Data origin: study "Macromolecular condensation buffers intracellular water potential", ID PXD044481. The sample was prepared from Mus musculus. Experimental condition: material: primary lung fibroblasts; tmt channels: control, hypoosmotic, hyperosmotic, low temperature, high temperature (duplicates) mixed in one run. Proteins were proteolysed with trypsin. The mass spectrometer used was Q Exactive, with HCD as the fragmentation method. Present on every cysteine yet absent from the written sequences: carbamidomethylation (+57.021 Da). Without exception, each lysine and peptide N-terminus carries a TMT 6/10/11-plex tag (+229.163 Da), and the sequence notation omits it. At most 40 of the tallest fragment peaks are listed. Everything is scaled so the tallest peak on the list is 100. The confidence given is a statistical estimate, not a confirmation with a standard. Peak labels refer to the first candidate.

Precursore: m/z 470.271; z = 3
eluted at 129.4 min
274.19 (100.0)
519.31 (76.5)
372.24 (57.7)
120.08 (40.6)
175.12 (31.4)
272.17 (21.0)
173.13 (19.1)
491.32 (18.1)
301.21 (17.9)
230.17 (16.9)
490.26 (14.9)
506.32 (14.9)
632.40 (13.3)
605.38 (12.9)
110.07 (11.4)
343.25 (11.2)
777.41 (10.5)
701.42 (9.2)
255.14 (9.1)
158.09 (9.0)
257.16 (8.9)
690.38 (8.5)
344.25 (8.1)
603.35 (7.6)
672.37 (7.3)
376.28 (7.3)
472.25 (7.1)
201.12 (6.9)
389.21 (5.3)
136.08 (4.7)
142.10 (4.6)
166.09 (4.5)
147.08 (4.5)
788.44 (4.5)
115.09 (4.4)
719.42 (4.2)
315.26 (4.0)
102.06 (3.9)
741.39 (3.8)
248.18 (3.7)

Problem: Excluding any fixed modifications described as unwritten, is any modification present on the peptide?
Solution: No modification to report.

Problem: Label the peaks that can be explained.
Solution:
175.12 → y1
274.19 → y2
389.21 → y3
490.26 → y4
603.35 → y5
690.38 → y6
777.41 → y7
301.21 → b1
372.24 → b2
519.31 → b3
632.40 → b4
719.42 → b5
158.09 → y1-NH3
257.16 → y2-NH3
472.25 → y4-H2O
672.37 → y6-H2O
701.42 → b5-H2O
344.25 → a2
491.32 → a3
173.13 → LS-CO internal
201.12 → LS internal
120.08 → F immonium
230.17 → whole tag

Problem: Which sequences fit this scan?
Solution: AAFLSSLTDVR
Conf.: 99%

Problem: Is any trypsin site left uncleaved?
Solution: None.